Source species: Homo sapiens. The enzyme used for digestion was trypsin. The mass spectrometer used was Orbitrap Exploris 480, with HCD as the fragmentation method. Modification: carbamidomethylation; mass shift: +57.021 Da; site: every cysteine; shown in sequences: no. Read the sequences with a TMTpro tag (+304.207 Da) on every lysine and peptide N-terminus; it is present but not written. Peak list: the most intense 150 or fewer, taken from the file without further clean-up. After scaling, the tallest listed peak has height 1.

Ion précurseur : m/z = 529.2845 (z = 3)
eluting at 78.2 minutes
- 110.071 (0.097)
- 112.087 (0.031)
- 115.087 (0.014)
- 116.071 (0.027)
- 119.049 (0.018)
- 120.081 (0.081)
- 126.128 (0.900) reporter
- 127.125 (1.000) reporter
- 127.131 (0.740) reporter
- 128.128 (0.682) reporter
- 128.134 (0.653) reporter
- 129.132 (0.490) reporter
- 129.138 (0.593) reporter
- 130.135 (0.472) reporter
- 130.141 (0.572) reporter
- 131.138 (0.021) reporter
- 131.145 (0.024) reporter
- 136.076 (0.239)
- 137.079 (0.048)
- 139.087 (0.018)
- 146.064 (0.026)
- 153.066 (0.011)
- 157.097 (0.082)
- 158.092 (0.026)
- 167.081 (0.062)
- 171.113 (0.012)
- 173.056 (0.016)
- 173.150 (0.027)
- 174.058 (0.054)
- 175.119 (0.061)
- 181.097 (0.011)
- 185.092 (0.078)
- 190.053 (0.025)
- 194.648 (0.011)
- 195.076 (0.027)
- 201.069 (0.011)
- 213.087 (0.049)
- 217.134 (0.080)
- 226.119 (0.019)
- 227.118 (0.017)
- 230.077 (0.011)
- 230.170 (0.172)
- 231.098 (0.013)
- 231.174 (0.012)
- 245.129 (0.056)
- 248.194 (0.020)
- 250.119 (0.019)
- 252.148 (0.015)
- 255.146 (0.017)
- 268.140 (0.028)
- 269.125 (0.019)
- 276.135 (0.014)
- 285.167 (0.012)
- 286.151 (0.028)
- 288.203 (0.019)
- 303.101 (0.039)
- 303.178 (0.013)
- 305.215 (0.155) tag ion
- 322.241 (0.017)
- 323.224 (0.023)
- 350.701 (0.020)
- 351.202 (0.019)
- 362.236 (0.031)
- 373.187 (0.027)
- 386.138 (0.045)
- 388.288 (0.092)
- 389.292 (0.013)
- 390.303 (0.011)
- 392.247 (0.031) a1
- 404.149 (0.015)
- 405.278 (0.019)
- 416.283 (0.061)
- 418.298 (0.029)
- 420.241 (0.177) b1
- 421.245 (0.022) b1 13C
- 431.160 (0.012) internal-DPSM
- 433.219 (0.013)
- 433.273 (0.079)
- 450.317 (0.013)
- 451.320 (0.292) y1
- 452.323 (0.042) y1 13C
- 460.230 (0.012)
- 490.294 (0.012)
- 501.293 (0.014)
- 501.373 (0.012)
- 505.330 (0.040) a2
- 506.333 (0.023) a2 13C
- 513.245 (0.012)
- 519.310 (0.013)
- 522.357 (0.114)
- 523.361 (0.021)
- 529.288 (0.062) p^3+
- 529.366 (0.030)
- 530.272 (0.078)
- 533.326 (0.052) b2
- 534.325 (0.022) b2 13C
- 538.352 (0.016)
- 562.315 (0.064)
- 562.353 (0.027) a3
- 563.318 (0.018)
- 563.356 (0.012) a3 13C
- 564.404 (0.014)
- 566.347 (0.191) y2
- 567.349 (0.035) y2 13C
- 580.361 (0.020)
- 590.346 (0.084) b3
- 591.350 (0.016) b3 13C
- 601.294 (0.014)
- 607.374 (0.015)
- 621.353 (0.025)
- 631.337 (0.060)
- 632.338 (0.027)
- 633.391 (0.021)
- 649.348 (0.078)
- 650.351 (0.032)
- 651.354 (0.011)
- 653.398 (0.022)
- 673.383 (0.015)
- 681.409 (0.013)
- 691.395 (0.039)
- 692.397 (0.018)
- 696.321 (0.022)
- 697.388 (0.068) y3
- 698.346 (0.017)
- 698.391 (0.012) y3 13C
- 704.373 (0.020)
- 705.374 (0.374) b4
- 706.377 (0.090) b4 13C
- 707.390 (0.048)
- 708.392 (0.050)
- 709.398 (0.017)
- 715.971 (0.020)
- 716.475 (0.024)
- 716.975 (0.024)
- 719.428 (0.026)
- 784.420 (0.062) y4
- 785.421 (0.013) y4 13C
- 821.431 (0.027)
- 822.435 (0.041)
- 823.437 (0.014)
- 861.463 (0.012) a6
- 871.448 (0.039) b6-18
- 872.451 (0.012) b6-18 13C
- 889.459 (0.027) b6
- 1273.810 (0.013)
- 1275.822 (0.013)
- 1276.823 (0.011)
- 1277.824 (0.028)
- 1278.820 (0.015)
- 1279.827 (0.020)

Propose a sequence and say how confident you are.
{"DLGDPSMDK": "confident"}